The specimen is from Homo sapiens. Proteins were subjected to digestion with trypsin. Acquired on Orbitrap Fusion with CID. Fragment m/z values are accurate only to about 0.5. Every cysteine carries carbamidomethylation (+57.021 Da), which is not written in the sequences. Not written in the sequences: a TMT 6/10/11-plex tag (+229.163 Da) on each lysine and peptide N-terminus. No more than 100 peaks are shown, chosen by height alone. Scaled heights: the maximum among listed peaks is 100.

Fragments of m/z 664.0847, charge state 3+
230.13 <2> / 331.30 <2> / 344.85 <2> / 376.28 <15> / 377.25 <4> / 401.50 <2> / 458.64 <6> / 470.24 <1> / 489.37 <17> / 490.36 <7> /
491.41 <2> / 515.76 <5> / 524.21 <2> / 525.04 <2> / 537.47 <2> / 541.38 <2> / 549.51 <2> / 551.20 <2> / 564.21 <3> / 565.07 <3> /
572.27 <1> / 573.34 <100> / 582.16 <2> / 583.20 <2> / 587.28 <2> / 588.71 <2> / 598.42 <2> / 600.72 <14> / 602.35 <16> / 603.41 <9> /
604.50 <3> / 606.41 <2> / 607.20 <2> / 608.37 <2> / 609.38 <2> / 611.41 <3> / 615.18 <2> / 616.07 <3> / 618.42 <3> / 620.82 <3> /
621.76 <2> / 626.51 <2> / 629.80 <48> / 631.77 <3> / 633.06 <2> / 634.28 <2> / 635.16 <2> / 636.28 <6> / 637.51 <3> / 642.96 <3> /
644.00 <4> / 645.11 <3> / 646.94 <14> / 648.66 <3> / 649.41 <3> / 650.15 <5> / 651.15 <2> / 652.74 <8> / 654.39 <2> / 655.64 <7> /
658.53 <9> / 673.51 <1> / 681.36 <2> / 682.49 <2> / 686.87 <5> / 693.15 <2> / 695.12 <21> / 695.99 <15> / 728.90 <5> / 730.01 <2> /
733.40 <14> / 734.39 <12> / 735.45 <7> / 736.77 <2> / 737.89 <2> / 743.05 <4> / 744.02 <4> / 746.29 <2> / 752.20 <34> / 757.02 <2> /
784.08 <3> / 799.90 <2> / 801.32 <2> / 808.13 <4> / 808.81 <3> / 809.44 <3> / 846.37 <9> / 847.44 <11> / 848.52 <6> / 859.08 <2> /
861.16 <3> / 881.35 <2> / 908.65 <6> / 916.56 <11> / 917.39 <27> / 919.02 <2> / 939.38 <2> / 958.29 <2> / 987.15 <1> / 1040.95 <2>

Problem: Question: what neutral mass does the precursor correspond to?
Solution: The value is 1989.232 Da, the product of (m/z − 1.00728) and 3.

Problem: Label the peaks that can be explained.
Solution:
376.28	y1 +K
489.37	y2 +I
602.35	y3 +L
733.40	y4 +M
846.37	y5 +I
573.34	b6^2+
629.80	b7^2+ +I
695.12	b8^2+ +M
377.25	y1 13C
490.36	y2 13C

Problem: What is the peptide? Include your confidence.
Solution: KTLNNDIMLIK
ID confidence: secure

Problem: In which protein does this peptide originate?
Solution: Serine protease 1 (PRSS1, P07477), residues 102 to 112.

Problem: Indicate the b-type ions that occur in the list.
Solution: b6, b7 and b8.

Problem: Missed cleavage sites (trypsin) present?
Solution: 1 missed, following K1.

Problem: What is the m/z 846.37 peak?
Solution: For m/z 846.37, the assignment is y5: the last 5 residues (IMLIK), charge 1+.